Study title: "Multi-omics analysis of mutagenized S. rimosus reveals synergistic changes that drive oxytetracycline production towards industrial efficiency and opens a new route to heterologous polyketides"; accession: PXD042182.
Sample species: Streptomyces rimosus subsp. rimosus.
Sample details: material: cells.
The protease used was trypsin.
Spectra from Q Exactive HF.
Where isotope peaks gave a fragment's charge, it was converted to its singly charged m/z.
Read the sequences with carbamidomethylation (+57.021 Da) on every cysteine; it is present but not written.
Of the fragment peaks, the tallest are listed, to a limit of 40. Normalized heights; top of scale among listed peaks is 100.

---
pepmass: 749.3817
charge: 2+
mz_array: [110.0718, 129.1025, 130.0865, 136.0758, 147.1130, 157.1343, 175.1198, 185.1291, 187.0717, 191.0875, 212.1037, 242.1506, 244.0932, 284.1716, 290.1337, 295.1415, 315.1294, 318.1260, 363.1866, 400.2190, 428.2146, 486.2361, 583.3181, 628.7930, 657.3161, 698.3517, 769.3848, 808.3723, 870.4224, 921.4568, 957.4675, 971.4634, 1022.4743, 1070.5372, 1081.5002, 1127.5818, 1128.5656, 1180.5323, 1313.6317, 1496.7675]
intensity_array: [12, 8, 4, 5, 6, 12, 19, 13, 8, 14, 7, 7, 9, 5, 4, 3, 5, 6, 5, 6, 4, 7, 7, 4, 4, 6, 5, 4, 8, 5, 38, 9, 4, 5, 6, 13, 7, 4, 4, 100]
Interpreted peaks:
957.47: y_9
1127.58: y_11
185.13: b_2
157.13: a_2
110.07: immonium H
244.09: int. GEG
870.42: y_8
129.10: y_1-18
583.32: y_5
242.15: b_3
698.35: y_6
147.11: y_1
400.22: a_5
769.38: y_7
284.17: y_2
315.13: int. AGEG
1070.54: y_10
428.21: b_5
130.09: y_1-17
1313.63: y_13
657.32: y_13^2+
Candidates: {"LAGEGLSTADGELHK": 0.99}
Molecular formula: C63H104N18O24
Theoretical neutral mass: 1496.7471 Da
Explained intensity: 45%
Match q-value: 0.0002
Source protein: Pentalenene oxygenase (ptlI1, A0ABY3YRS5)
Residues: 92-106
Residues whose order the peaks leave open: L1-A2, G11-L13